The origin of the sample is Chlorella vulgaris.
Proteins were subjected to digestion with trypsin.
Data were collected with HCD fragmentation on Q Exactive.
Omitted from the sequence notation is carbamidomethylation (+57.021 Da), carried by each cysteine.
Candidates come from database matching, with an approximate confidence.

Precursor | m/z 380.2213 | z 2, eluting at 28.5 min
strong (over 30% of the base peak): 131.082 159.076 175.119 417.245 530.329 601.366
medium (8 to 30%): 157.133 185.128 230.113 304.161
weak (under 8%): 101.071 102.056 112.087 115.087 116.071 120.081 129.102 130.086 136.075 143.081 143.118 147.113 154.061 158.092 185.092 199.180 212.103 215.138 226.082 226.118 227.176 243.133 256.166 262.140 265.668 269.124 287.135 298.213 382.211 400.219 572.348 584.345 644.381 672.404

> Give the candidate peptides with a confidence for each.
SAALLER (99%)

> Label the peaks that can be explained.
102.056,Imm-E
112.087,Imm-R-NH3
115.087,internal AA-CO
131.082,a2
143.081,internal AA
157.133,internal AL-CO
158.092,y1-NH3
159.076,b2
175.119,y1
185.128,internal AL
199.180,internal LL-CO
212.103,b3-H2O
215.138,internal LE-CO
227.176,internal LL
230.113,b3
243.133,internal LE
256.166,internal AAL
265.668,y4^2
287.135,y2-NH3
298.213,internal ALL
304.161,y2
400.219,y3-NH3
417.245,y3
530.329,y4
584.345,y5-NH3
601.366,y5
672.404,y6

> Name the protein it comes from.
Uncharacterized protein (D9Q98_008019, A0A9D4THY1), residues 767 to 773 (other genes whose proteins hold it: 2).

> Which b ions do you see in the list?
b2 and b3.

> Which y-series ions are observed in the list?
y1, y2, y3, y4, y5 and y6.